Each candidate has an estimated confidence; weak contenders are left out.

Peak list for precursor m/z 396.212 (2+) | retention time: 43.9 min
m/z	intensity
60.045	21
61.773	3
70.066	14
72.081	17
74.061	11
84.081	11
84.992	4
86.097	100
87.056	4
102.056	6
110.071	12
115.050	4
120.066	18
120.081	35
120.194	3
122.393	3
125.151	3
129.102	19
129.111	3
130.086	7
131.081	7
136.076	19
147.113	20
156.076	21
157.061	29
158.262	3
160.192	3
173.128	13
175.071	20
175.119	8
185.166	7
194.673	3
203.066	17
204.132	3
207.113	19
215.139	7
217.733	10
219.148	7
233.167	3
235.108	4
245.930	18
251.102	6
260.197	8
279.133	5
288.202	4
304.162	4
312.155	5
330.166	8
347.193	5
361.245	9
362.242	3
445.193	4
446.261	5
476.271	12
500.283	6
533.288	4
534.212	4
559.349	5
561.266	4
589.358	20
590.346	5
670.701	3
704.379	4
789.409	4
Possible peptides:
* SDLDTLK (99%)
Intensity explained: 44%
Backbone bonds with an ion: 6 of 6
Precursor neutral mass: 790.409 Da
Order not shown by the fragments: none
Ion assignments:
60.045	21	a1
61.773	3	?
70.066	14	?
72.081	17	?
74.061	11	immonium T
84.081	11	immonium K-NH3
84.992	4	?
86.097	100	immonium L/I
87.056	4	?
102.056	6	?
110.071	12	?
115.050	4	?
120.066	18	?
120.081	35	?
120.194	3	?
122.393	3	?
125.151	3	?
129.102	19	y1-H2O
129.111	3	?
130.086	7	y1-NH3
131.081	7	?
136.076	19	?
147.113	20	y1
156.076	21	?
157.061	29	?
158.262	3	?
160.192	3	?
173.128	13	?
175.071	20	a2
175.119	8	?
185.166	7	?
194.673	3	?
203.066	17	b2
204.132	3	?
207.113	19	?
215.139	7	?
217.733	10	?
219.148	7	?
233.167	3	?
235.108	4	?
245.930	18	?
251.102	6	?
260.197	8	y2
279.133	5	?
288.202	4	?
304.162	4	?
312.155	5	internal-LDT-H2O
330.166	8	internal-LDT
347.193	5	?
361.245	9	y3
362.242	3	y3 iso1
445.193	4	internal-DLDT
446.261	5	?
476.271	12	y4
500.283	6	?
533.288	4	?
534.212	4	?
559.349	5	?
561.266	4	?
589.358	20	y5
590.346	5	?
670.701	3	?
704.379	4	y6
789.409	4	?

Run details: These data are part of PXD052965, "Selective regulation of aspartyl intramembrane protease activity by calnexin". Organism: Mus musculus. Testis lysed in 0.5% DDM, anti-SPPL2c sepharose immunoprecipitation, on-bead trypsin then Lys-C digestion, C18 desalting; nanoLC (120 min gradient) on Q Exactive HF, DDA Top10; Progenesis QIP label-free quantification. Digestion enzyme: trypsin. Instrument used: Q Exactive HF.